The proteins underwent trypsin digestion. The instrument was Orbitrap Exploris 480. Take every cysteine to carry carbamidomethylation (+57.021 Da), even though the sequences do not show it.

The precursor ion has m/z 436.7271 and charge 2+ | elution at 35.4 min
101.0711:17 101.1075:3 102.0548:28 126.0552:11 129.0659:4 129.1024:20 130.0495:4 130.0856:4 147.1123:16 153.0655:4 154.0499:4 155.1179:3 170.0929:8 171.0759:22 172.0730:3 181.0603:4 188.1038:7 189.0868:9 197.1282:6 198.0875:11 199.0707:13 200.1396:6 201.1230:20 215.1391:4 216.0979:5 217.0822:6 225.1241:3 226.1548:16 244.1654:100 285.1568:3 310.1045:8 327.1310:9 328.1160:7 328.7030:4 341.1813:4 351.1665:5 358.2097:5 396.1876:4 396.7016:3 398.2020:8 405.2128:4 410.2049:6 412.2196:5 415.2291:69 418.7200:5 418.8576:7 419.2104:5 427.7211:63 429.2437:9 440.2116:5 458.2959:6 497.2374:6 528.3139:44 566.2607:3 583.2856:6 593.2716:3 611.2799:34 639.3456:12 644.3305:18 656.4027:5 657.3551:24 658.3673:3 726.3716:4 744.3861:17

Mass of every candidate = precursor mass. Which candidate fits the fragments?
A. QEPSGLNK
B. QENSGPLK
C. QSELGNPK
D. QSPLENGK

Option C, QSELGNPK. Matched b and y fragment ions: 2 for A, 2 for B, 8 for C and 4 for D.

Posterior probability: 0.99
Annotation: 101.0711 is a1+, 101.1075 is imm(K), 102.0548 is imm(E), 129.1024 is y1-H2O+, 130.0856 is y1-NH3+, 147.1123 is y1+, 172.0730 is GN internal, 188.1038 is a2+, 189.0868 is SE-CO internal, 198.0875 is b2-H2O+, 199.0707 is b2-NH3+, 216.0979 is b2+, 217.0822 is SE internal, 226.1548 is y2-H2O+, 244.1654 is y2+, 285.1568 is LGN internal, 327.1310 is b3-H2O+, 328.1160 is b3-NH3+, 341.1813 is y3-NH3+, 358.2097 is y3+, 398.2020 is y4-NH3+, 415.2291 is y4+, 427.7211 is p-H2O++, 440.2116 is b4-H2O+, 497.2374 is b5-H2O+, 528.3139 is y5+, 611.2799 is b6-H2O+, 639.3456 is y6-H2O+, 657.3551 is y6+, 726.3716 is y7-H2O+, 744.3861 is y7+